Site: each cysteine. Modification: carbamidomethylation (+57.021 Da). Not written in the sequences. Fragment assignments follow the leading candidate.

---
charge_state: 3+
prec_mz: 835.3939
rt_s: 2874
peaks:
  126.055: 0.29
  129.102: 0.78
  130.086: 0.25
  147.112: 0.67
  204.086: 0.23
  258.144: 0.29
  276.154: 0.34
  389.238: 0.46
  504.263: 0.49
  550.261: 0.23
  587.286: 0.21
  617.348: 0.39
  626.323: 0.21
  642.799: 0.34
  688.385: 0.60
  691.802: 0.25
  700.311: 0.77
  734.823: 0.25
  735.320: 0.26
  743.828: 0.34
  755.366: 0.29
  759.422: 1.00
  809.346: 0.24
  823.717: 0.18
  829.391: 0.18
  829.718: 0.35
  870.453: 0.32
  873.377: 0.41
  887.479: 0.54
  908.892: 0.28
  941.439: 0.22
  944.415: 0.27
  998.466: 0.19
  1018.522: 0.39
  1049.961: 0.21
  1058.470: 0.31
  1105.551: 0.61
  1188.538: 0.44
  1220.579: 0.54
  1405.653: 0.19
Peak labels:
m/z 147.112: y(1)
m/z 276.154: y(2)
m/z 389.238: y(3)
m/z 504.263: y(4)
m/z 617.348: y(5)
m/z 688.385: y(6)
m/z 759.422: y(7)
m/z 887.479: y(8)
m/z 1018.522: y(9)
m/z 1105.551: y(10)
m/z 1220.579: y(11)
m/z 1405.653: y(13)
m/z 1188.538: y(21)(2+)
m/z 626.323: b(5)
m/z 755.366: b(6)
m/z 941.439: b(7)
m/z 998.466: b(8)
m/z 550.261: b(9)(2+)
m/z 642.799: b(11)(2+)
m/z 700.311: b(12)(2+)
m/z 743.828: b(13)(2+)
m/z 809.346: b(14)(2+)
m/z 873.377: b(15)(2+)
m/z 908.892: b(16)(2+)
m/z 944.415: b(17)(2+)
m/z 1058.470: b(19)(2+)
m/z 129.102: y(1)-H2O
m/z 130.086: y(1)-NH3
m/z 258.144: y(2)-H2O
m/z 870.453: y(8)-NH3
m/z 691.802: b(12)-NH3(2+)
m/z 734.823: b(13)-H2O(2+)
m/z 735.320: b(13)-NH3(2+)
m/z 1049.961: b(19)-NH3(2+)
m/z 829.391: prec-H2O(3+)
m/z 829.718: prec-NH3(3+)
Rank 1: KPERDEWGTGQDSMQAALDLEK [0.99]
Modified residues: none | Chemical formula: C105H166N30O39S | Theoretical neutral mass: 2503.1649 Da | Precursor mass error: -2.0 ppm | Explained intensity: 94% | Bonds covered: 17 of 21 | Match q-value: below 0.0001 | Protein match: Ferritin (LOC116295310, A0A6P8I236) | Residues: 83-104

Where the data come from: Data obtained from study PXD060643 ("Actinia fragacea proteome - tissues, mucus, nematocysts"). Species of origin: Actinia fragacea. Sample conditions: material: nematocysts; extract: SDT buffer protein extract, trypsin digest. For digestion, trypsin was used. Tandem mass spectra were obtained on Q Exactive HF.